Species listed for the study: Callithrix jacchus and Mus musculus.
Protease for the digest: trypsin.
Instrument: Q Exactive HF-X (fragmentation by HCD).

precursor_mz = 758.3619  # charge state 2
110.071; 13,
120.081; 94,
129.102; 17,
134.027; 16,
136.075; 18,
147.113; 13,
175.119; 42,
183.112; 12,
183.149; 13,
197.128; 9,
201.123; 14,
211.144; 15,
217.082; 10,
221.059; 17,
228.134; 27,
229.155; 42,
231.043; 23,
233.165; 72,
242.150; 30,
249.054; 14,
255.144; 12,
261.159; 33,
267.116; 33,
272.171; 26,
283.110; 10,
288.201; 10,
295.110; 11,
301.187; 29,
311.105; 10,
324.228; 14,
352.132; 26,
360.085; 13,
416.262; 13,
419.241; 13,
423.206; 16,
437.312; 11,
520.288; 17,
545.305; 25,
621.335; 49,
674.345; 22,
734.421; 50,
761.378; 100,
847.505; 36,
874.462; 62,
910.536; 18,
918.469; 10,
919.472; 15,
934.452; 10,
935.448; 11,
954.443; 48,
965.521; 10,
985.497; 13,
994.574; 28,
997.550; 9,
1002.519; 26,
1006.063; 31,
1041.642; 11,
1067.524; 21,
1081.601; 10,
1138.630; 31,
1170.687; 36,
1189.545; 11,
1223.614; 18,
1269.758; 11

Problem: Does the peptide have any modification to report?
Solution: Yes. To be listed: carboxymethylation on C1.

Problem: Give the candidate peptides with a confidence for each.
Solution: C[Carboxymethyl]SEGSFLLTTFPR
Reliability: 99%
Other candidates: none found

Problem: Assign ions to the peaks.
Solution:
- 175.119: y1
- 272.171: y2
- 419.241: y3
- 520.288: y4
- 621.335: y5
- 734.421: y6
- 847.505: y7
- 994.574: y8
- 1081.601: y9
- 1138.630: y10
- 249.054: b2
- 255.144: y2-17
- 231.043: b2-18
- 360.085: b3-18
- 134.027: a1
- 221.059: a2
- 120.081: imm F